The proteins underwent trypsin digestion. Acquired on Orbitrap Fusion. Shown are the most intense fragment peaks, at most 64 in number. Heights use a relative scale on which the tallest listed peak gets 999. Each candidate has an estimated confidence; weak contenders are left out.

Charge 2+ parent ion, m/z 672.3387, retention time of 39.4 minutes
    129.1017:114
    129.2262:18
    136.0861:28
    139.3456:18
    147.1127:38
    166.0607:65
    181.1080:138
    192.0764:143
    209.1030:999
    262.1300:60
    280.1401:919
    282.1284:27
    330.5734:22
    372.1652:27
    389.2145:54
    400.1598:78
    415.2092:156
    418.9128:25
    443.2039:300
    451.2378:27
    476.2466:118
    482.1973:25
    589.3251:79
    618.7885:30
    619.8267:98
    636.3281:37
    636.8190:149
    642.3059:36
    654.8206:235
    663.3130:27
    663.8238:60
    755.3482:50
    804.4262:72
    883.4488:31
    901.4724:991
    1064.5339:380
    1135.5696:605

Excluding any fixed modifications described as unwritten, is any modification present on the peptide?
No, there is none to report.

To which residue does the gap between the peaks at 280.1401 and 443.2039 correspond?
A gap of 163.0638 fits tyrosine (Y), residue mass 163.0633.

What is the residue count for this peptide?
The peptide has 13 residues.

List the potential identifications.
AHAYPSQLSGGQK
Confidence: 0.99

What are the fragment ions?
129.1017: y1-H2O
147.1127: y1
181.1080: a2
209.1030: b2
262.1300: b3-H2O
280.1401: b3
372.1652: int(HAY)
389.2145: y4
415.2092: a4
443.2039: b4
451.2378: y9^2
476.2466: y5
589.3251: y6
636.8190: y12^2
663.8238: precursor-NH3^2
755.3482: b7
804.4262: y8
901.4724: y9
1064.5339: y10
1135.5696: y11

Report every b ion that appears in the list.
b2, b3, b4 and b7.

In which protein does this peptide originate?
ATP-binding cassette domain-containing protein (ABID13_003436, A0A3E2VPQ7, Enterocloster citroniae), residues 139 to 151; it is shared, with other genes numbering 1.

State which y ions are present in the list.
y1, y4, y5, y6, y8, y9, y10, y11 and y12.